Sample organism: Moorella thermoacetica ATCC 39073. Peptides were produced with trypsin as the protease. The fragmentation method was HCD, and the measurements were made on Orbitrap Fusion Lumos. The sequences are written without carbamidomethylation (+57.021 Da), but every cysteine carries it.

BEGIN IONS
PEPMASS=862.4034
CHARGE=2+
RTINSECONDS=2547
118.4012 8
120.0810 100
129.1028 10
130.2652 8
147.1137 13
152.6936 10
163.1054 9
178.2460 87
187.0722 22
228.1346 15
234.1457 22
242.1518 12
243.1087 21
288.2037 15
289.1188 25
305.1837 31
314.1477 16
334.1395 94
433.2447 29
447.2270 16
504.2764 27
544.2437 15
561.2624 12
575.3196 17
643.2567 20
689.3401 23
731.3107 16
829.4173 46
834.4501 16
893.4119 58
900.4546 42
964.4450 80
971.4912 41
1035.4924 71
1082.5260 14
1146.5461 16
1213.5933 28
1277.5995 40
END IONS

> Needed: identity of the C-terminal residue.
Lysine (K)

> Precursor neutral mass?
It comes to 1722.792 Da, via (m/z − 1.00728) × 2.

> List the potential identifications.
DAFLNQAAGM[Oxidation]NAAQASK - 90%

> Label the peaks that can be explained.
120.0810 imm(F); 334.1395 b3; 964.4450 y10; 1035.4924 y11; 893.4119 y9; 829.4173 y9-CH4SO; 900.4546 y10-CH4SO; 971.4912 y11-CH4SO; 1277.5995 y13; 305.1837 y3; 433.2447 y4; 1213.5933 y13-CH4SO; 504.2764 y5; 187.0722 b2; 234.1457 y2; 243.1087 int(NQ); 575.3196 y6; 447.2270 b4; 314.1477 int(NQA); 228.1346 int(LN); 544.2437 b5-NH3; 147.1137 y1; 561.2624 b5; 129.1028 y1-H2O

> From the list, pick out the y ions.
y1, y2, y3, y4, y5, y6, y9, y10, y11 and y13.